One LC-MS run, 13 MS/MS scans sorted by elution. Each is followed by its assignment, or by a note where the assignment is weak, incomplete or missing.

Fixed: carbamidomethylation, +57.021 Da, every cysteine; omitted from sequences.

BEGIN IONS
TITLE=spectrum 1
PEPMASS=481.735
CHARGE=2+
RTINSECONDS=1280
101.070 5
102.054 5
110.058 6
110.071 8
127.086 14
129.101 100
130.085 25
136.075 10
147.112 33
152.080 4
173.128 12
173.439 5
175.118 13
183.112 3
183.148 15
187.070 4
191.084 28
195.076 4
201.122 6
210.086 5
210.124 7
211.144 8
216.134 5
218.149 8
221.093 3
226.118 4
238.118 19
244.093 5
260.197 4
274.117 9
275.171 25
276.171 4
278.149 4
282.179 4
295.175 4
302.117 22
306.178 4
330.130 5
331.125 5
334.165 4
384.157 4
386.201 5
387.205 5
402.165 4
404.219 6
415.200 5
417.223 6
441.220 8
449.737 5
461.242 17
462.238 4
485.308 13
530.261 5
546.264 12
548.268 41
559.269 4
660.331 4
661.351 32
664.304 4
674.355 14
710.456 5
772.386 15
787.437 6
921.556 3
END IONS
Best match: [Acetyl]-MQLSGEGAK
Conf.: 90%
Molecular formula: C39H67N11O15S; Monoisotopic mass: 961.4539 Da; Taxon: Mus musculus; Observed mass: 961.455 Da; Order taken from the database: M1-Q2, S4-G5
Annotation:
m/z 129.101: y1-H2O
m/z 548.268: y6
m/z 147.112: y1
m/z 661.351: y7
m/z 275.171: y3
m/z 130.085: y1-NH3
m/z 302.117: b2
m/z 772.386: y8-NH3
m/z 218.149: y2
m/z 201.122: y2-NH3
m/z 404.219: y4
m/z 102.054: Imm-E
m/z 415.200: b3
m/z 387.205: a3
m/z 386.201: y4-H2O
m/z 530.261: y6-H2O
m/z 331.125: internal-SGEG
m/z 244.093: internal-GEG
m/z 101.070: Imm-Q

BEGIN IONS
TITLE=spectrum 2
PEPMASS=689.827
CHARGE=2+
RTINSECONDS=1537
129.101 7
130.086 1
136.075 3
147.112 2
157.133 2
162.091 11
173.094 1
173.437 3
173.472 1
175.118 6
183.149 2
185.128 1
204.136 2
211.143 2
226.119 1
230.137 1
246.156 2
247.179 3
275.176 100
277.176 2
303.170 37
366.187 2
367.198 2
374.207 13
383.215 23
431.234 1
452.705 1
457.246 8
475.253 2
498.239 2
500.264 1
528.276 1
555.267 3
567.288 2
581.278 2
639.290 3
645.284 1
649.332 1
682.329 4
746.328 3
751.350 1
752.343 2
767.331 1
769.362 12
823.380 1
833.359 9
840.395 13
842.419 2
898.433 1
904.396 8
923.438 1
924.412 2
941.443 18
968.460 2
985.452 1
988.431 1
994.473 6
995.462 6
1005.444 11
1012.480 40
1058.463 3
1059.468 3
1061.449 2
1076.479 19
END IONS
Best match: [Delta:H(2)C(2)]-YLATASTM[Oxidation]DHAR
Conf.: 85%
Monoisotopic mass: 1377.6347 Da; Taxon: Mus musculus; Observed mass: 1377.639 Da; Order taken from the database: Y1-L2
Annotation:
m/z 275.176: a2
m/z 1012.480: y10-CH4SO
m/z 303.170: b2
m/z 383.215: y3
m/z 1076.479: y10
m/z 941.443: y9-CH4SO
m/z 374.207: b3
m/z 840.395: y8-CH4SO
m/z 769.362: y7-CH4SO
m/z 162.091: a1
m/z 1005.444: y9
m/z 833.359: y7
m/z 904.396: y8
m/z 457.246: b4-H2O
m/z 175.118: y1
m/z 682.329: y6-CH4SO
m/z 1059.468: y10-H2O 13C
m/z 1058.463: y10-H2O
m/z 136.075: Imm-Y
m/z 746.328: y6
m/z 475.253: b4
m/z 246.156: y2
m/z 157.133: internal-LA-CO
m/z 498.239: y4
m/z 366.187: y3-NH3
m/z 581.278: y5-CH4SO
m/z 645.284: y5
m/z 528.276: b5-H2O
m/z 185.128: internal-LA
m/z 173.094: internal-AT
m/z 452.705: y8++

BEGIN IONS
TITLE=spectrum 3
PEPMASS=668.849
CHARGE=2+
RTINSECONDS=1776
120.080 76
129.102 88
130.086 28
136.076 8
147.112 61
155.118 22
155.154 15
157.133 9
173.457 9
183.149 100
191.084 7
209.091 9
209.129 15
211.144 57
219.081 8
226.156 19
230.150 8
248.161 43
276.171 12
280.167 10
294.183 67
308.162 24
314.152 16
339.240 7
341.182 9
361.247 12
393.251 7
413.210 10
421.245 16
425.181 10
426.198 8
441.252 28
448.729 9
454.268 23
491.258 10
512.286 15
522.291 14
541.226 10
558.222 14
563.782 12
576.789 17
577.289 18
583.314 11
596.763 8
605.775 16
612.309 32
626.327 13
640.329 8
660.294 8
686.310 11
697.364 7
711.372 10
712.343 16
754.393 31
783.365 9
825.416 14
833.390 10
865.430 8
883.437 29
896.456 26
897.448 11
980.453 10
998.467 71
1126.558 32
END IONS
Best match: [Delta:H(2)C(2)]-IAKDEGANAFFK
Conf.: 65%
Observed mass: 1335.683 Da
Annotation:
m/z 183.149: a2
m/z 129.102: y1-H2O
m/z 120.080: Imm-F
m/z 998.467: y9
m/z 294.183: y2
m/z 147.112: y1
m/z 211.144: b2
m/z 1126.558: y10
m/z 754.393: y7
m/z 883.437: y8
m/z 441.252: y3
m/z 130.086: y1-NH3
m/z 896.456: b9
m/z 454.268: b4
m/z 512.286: y4
m/z 825.416: b8
m/z 626.327: y5
m/z 276.171: y2-H2O
m/z 563.782: y10++
m/z 583.314: b5
m/z 413.210: b8++
m/z 980.453: y9-H2O
m/z 711.372: b7
m/z 448.729: b9++
m/z 640.329: b6
m/z 865.430: y8-H2O
m/z 339.240: b3
m/z 697.364: y6

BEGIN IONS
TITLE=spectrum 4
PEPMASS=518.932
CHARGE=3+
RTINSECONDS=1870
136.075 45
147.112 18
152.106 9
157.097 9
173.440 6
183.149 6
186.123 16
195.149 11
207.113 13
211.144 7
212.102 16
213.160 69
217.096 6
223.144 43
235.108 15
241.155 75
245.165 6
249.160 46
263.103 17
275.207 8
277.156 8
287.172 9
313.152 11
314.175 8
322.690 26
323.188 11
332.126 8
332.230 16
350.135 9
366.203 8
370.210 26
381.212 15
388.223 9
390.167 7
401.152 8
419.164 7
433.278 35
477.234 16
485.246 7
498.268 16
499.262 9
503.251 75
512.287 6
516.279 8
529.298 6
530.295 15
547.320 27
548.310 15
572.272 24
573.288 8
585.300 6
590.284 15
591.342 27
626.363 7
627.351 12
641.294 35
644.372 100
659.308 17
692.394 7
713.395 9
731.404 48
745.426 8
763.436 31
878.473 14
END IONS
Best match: [Delta:H(2)C(2)]-LTFDSSFSPNTGKK
Conf.: 90%
Monoisotopic mass: 1553.7726 Da; Taxon: Mus musculus; Observed mass: 1553.774 Da; Order taken from the database: L1-T2
Annotation:
m/z 644.372: y6
m/z 503.251: b4
m/z 241.155: b2
m/z 213.160: a2
m/z 731.404: y7
m/z 223.144: b2-H2O
m/z 433.278: y4
m/z 547.320: y5
m/z 322.690: y6++
m/z 370.210: b3-H2O
m/z 572.272: b5-H2O
m/z 147.112: y1
m/z 263.103: internal-FD
m/z 659.308: b6-H2O
m/z 332.230: y3
m/z 498.268: internal-PNTGK
m/z 186.123: internal-GK
m/z 212.102: internal-PN
m/z 590.284: b5
m/z 235.108: internal-SF
m/z 530.295: y5-NH3
m/z 878.473: y8
m/z 207.113: internal-SF-CO
m/z 627.351: y6-NH3
m/z 313.152: internal-PNT
m/z 287.172: internal-TGK
m/z 388.223: b3
m/z 350.135: internal-FDS
m/z 713.395: y7-H2O
m/z 366.203: y7++
m/z 314.175: y6-NH3++
m/z 275.207: y2
m/z 332.126: internal-FDS-H2O
m/z 626.363: y6-H2O
m/z 217.096: internal-SF-H2O

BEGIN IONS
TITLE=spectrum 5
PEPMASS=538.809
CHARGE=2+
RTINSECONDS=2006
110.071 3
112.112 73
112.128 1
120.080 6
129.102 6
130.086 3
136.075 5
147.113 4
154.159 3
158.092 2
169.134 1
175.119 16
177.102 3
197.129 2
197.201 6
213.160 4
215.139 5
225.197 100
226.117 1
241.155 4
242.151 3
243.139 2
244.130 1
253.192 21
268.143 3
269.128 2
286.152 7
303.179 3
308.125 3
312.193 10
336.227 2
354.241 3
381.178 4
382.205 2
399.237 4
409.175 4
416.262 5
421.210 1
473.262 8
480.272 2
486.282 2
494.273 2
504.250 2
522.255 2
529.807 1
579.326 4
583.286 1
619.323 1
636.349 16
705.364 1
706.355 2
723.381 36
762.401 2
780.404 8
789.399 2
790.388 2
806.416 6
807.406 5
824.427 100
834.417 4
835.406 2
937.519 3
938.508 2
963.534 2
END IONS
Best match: [Delta:H(2)C(2)]-LLTSGYLQR
Conf.: 85%
Monoisotopic mass: 1075.6026 Da; Taxon: Mus musculus; Observed mass: 1075.603 Da; Order taken from the database: none
Annotation:
m/z 225.197: a2
m/z 824.427: y7
m/z 112.112: a1
m/z 723.381: y6
m/z 253.192: b2
m/z 175.119: y1
m/z 636.349: y5
m/z 286.152: y2-NH3
m/z 806.416: y7-H2O
m/z 807.406: y7-NH3
m/z 416.262: y3
m/z 136.075: Imm-Y
m/z 215.139: internal-LT
m/z 399.237: y3-NH3
m/z 579.326: y4
m/z 409.175: internal-TSGY
m/z 308.125: internal-SGY
m/z 354.241: b3
m/z 242.151: internal-LQ
m/z 303.179: y2
m/z 937.519: y8
m/z 197.129: internal-LT-H2O
m/z 158.092: y1-NH3
m/z 706.355: y6-NH3
m/z 336.227: b3-H2O
m/z 529.807: precursor-H2O++
m/z 705.364: y6-H2O
m/z 421.210: internal-SGYL
m/z 619.323: y5-NH3

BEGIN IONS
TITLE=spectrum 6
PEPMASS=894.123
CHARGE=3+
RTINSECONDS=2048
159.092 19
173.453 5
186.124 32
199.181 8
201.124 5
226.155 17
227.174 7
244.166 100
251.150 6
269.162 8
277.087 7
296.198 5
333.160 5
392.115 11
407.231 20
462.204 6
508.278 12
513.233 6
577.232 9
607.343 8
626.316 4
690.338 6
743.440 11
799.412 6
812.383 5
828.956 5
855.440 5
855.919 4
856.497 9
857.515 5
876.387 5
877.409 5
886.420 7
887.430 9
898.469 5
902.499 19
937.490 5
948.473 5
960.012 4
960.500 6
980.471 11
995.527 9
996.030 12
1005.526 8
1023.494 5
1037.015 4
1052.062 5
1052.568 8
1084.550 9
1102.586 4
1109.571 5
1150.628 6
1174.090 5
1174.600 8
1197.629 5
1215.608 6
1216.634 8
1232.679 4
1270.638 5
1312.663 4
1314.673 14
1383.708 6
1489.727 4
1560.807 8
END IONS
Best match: GKM[Oxidation]EDIADFPVRPSDVWIVTYPK selected as M+1
Conf.: 99%
Molecular formula: C123H187N29O36S; Monoisotopic mass: 2678.3414 Da; Taxon: Mus musculus; Observed mass: 2679.347 Da (M+1 peak); Order taken from the database: G1-K2, P10-V16, P22-K23
Annotation:
m/z 244.166: y2
m/z 186.124: b2
m/z 407.231: y3
m/z 902.499: y15++
m/z 159.092: Imm-W
m/z 226.155: y2-H2O
m/z 996.030: y17++ 13C
m/z 508.278: y4
m/z 392.115: internal-M[Oxidation]ED
m/z 980.471: b17++
m/z 887.430: b16++
m/z 577.232: b5
m/z 995.527: y17++
m/z 1174.600: y20++ 13C
m/z 607.343: y5
m/z 269.162: b3-CH4SO
m/z 1052.568: y18++ 13C
m/z 277.087: internal-M[Oxidation]E
m/z 513.233: b5-CH4SO
m/z 462.204: b4
m/z 1109.571: y19++
m/z 812.383: b8-CH4SO
m/z 876.387: b8
m/z 1052.062: y18++
m/z 828.956: y14++
m/z 333.160: b3
m/z 201.124: internal-VT
m/z 1174.090: y20++
m/z 1102.586: y9-H2O
m/z 960.012: y16++
m/z 1037.015: b18++
m/z 626.316: b6-CH4SO

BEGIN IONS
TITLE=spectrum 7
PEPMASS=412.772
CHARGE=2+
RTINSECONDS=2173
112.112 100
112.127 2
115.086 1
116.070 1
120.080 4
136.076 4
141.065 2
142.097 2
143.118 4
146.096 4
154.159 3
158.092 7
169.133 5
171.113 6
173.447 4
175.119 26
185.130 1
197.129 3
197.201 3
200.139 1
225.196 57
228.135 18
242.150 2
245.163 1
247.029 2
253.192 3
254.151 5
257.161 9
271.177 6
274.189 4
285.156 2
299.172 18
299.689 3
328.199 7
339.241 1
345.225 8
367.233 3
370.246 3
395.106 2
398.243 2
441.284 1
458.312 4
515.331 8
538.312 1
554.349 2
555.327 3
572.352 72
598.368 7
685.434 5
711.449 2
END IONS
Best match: [Delta:H(2)C(2)]-LLGGLAVR
Conf.: 90%
Monoisotopic mass: 823.5280 Da; Taxon: Mus musculus; Observed mass: 823.529 Da; Order taken from the database: none
Annotation:
m/z 112.112: a1
m/z 572.352: y6
m/z 225.196: a2
m/z 175.119: y1
m/z 228.135: internal-LGG
m/z 299.172: internal-GGLA
m/z 257.161: y2-NH3
m/z 515.331: y5
m/z 345.225: y3
m/z 328.199: y3-NH3
m/z 158.092: y1-NH3
m/z 171.113: internal-LG
m/z 685.434: y7
m/z 458.312: y4
m/z 143.118: internal-LG-CO
m/z 274.189: y2
m/z 253.192: b2
m/z 367.233: b4
m/z 555.327: y6-NH3
m/z 242.150: internal-GLA
m/z 185.130: internal-LA
m/z 339.241: a4
m/z 441.284: y4-NH3

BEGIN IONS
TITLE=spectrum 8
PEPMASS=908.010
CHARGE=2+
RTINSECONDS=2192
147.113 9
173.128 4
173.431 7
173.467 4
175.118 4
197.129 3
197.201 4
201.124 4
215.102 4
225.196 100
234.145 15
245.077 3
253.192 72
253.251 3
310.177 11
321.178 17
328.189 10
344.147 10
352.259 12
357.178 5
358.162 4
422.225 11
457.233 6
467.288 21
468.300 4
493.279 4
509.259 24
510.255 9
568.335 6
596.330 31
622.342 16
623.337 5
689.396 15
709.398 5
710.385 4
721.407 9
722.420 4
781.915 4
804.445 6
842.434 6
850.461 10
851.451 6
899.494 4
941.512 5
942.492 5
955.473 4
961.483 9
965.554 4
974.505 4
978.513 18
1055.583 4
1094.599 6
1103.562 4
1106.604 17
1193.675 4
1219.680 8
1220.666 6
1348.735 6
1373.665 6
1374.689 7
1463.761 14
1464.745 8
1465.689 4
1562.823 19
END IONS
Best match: [Delta:H(2)C(2)]-IIVDELKQEVISTSSK
Conf.: 85%
Monoisotopic mass: 1814.0037 Da; Taxon: Mus musculus; Observed mass: 1814.005 Da; Order taken from the database: I1-I2
Annotation:
m/z 225.196: a2
m/z 253.192: b2
m/z 596.330: b5
m/z 509.259: y5
m/z 467.288: b4
m/z 1562.823: y14
m/z 978.513: y9
m/z 1106.604: y10
m/z 321.178: y3
m/z 622.342: y6
m/z 234.145: y2
m/z 1463.761: y13
m/z 352.259: b3
m/z 422.225: y4
m/z 328.189: internal-IVD
m/z 850.461: y8
m/z 344.147: internal-VDE
m/z 961.483: y9-NH3
m/z 147.113: y1
m/z 721.407: y7
m/z 1219.680: y11
m/z 1348.735: y12
m/z 568.335: a5
m/z 457.233: internal-IVDE
m/z 1094.599: b9
m/z 357.178: internal-QEV
m/z 201.124: internal-IS
m/z 781.915: y14++
m/z 899.494: precursor-NH3++
m/z 358.162: internal-DEL
m/z 173.128: internal-IS-CO
m/z 1193.675: b10
m/z 215.102: internal-VD
m/z 245.077: internal-DE

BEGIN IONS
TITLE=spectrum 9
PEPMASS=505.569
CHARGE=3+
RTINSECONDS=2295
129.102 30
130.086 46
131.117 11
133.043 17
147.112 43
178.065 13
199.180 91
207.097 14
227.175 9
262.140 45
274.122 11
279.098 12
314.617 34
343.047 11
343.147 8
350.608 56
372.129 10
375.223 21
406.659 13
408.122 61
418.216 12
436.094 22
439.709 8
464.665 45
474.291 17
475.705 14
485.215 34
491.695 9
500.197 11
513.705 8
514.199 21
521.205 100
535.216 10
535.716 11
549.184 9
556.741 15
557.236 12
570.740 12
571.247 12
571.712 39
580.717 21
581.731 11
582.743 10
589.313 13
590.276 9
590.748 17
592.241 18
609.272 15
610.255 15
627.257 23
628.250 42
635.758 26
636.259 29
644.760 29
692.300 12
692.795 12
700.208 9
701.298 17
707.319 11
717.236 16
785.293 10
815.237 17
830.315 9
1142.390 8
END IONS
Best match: LICCDILDVLDK + a calcium ion in place of two protons (+37.947 Da) (site open)
Conf.: 90%
Taxon: Mus musculus; Observed mass: 1513.685 Da
Annotation:
m/z 199.180: a2
m/z 130.086: y1-NH3
m/z 262.140: y2
m/z 147.112: y1
m/z 129.102: y1-H2O
m/z 644.760: y10++
m/z 636.259: y10-NH3++
m/z 635.758: y10-H2O++
m/z 375.223: y3
m/z 133.043: Imm-C(cam)
m/z 474.291: y4
m/z 701.298: y11++
m/z 589.313: y5
m/z 692.795: y11-NH3++
m/z 692.300: y11-H2O++
m/z 700.208: b5
m/z 227.175: b2

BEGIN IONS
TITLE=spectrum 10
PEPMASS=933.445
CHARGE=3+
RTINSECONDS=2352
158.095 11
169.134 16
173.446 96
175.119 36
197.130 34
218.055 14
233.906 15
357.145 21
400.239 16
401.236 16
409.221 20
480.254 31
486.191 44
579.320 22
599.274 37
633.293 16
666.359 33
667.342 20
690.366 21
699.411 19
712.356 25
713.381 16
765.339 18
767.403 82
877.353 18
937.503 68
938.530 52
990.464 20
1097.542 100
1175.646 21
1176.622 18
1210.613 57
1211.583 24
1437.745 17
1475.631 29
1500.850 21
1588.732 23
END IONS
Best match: [Acetyl]-ADQELLM[Oxidation]YSHDNIICGITSVAFSR
Conf.: 85%
Molecular formula: C120H188N32O41S2; Monoisotopic mass: 2797.3051 Da; Taxon: Mus musculus; Observed mass: 2797.313 Da; Order taken from the database: A1-Q3, M7-D11, G16-I17, F22-S23
Annotation:
m/z 1097.542: y10
m/z 767.403: y7
m/z 937.503: y9
m/z 1210.613: y11
m/z 486.191: b4
m/z 599.274: b5
m/z 175.119: y1
m/z 666.359: y6
m/z 480.254: y4
m/z 1475.631: b12
m/z 712.356: b6
m/z 579.320: y5
m/z 357.145: b3
m/z 409.221: y3
m/z 1437.745: y13
m/z 158.095: y1-NH3

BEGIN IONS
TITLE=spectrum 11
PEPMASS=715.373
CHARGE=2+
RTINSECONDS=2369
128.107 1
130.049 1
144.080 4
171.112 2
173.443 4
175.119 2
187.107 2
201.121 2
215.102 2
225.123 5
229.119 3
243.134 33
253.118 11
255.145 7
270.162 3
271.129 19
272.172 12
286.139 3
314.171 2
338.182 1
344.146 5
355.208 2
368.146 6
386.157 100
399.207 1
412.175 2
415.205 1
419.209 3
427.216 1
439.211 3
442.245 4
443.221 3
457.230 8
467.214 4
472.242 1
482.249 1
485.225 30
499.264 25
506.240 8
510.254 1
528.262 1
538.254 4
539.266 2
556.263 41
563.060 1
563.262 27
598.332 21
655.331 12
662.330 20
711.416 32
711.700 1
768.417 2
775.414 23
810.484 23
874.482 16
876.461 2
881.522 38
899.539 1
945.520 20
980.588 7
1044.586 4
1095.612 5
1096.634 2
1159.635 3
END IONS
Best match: [Acetyl]-DLDVAVLVGSM[Oxidation]PR
Conf.: 80%
Observed mass: 1428.731 Da
Annotation:
m/z 386.157: b3
m/z 556.263: b5
m/z 881.522: y9-CH4SO
m/z 243.134: a2
m/z 711.416: y7-CH4SO
m/z 485.225: b4
m/z 563.262: y5
m/z 499.264: y5-CH4SO
m/z 775.414: y7
m/z 810.484: y8-CH4SO
m/z 598.332: y6-CH4SO
m/z 945.520: y9
m/z 662.330: y6
m/z 271.129: b2
m/z 874.482: y8
m/z 655.331: b6
m/z 272.172: y2
m/z 253.118: b2-H2O
m/z 457.230: a4
m/z 506.240: y4
m/z 980.588: y10-CH4SO
m/z 255.145: y2-NH3
m/z 368.146: b3-H2O
m/z 1095.612: y11-CH4SO
m/z 442.245: y4-CH4SO
m/z 1044.586: y10
m/z 538.254: b5-H2O
m/z 467.214: b4-H2O
m/z 419.209: y3
m/z 229.119: internal-LD
m/z 286.139: internal-DVA
m/z 175.119: y1
m/z 768.417: b7
m/z 187.107: internal-DV-CO
m/z 171.112: internal-VA
m/z 215.102: internal-DV
m/z 355.208: y3-CH4SO
m/z 130.049: a1

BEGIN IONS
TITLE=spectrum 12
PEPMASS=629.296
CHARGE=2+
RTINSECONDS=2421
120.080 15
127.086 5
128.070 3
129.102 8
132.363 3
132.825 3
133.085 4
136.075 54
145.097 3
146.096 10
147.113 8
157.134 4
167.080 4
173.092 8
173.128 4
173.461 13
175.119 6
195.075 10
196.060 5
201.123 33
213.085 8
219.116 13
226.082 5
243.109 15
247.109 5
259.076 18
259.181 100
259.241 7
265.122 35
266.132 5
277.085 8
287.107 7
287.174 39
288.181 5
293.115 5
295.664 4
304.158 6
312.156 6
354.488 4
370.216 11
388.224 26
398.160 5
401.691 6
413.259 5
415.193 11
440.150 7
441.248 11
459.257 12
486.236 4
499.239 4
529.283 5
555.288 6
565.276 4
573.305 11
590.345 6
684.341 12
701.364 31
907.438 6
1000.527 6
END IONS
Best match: [Delta:H(2)C(2)]-FITANQYEM[Oxidation]V
Conf.: 90%
Monoisotopic mass: 1256.5747 Da; Taxon: Mus musculus; Observed mass: 1256.577 Da; Order taken from the database: F1-I2, Y7-E8, M9-V10
Annotation:
m/z 259.181: a2
m/z 136.075: Imm-Y
m/z 287.174: b2
m/z 265.122: y2
m/z 201.123: y2-CH4SO
m/z 701.364: b6
m/z 388.224: b3
m/z 259.076: internal-EM[Oxidation]-H2O
m/z 120.080: Imm-F
m/z 243.109: internal-NQ
m/z 459.257: b4
m/z 684.341: b6-NH3
m/z 441.248: b4-H2O
m/z 415.193: internal-TANQ
m/z 573.305: b5
m/z 370.216: b3-H2O
m/z 146.096: a1
m/z 277.085: internal-EM[Oxidation]
m/z 173.092: internal-TA
m/z 440.150: internal-YEM[Oxidation]
m/z 555.288: b5-H2O
m/z 293.115: internal-YE
m/z 145.097: internal-TA-CO

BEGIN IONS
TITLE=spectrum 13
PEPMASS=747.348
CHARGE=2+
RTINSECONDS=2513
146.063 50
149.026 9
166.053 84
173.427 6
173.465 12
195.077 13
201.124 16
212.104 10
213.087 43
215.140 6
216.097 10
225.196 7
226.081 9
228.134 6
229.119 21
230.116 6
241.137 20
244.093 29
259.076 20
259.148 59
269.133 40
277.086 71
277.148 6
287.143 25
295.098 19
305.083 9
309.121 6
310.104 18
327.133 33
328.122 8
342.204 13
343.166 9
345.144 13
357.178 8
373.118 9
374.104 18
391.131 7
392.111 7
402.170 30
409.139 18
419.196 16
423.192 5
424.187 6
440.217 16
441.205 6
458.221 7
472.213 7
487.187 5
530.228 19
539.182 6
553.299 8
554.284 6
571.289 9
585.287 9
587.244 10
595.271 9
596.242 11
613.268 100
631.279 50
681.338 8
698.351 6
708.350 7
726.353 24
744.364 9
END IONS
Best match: [Acetyl]-MLDQTLLDLNEM[Oxidation]
Conf.: 90%
Molecular formula: C62H104N14O24S2; Monoisotopic mass: 1492.6789 Da; Observed mass: 1492.681 Da; Order taken from the database: M1-L2, L7-L9
Annotation:
m/z 613.268: b5-H2O
m/z 166.053: y1
m/z 277.086: y2-H2O
m/z 259.148: a2
m/z 631.279: b5
m/z 146.063: a1
m/z 269.133: b2-H2O
m/z 402.170: b3
m/z 244.093: internal-DQ
m/z 287.143: b2
m/z 726.353: b6-H2O
m/z 229.119: internal-LD
m/z 295.098: y2
m/z 530.228: b4
m/z 409.139: y3
m/z 201.124: internal-LD-CO
m/z 345.144: y3-CH4SO
m/z 342.204: internal-LLD
m/z 212.104: internal-QT-H2O
m/z 216.097: internal-DQ-CO
m/z 744.364: b6
m/z 357.178: internal-LDQ
m/z 392.111: y3-NH3
m/z 391.131: y3-H2O
m/z 228.134: internal-LN
m/z 215.140: internal-TL
m/z 230.116: internal-QT

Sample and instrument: The origin of the sample is Mus musculus. The study tests whether a peripheral nerve crush injury triggers dystonia-like movement in mice carrying the DYT-TOR1A knock-in mutation, compared with wild-type mice. Cortex, striatum and cerebellum from injured and naive animals were profiled by proteomics as part of a multi-omic analysis. Sample conditions: material: cerebral cortex; treatment: naive (no nerve injury); fraction: 5. Proteolytic enzyme: trypsin. Measured on Orbitrap Fusion (HCD).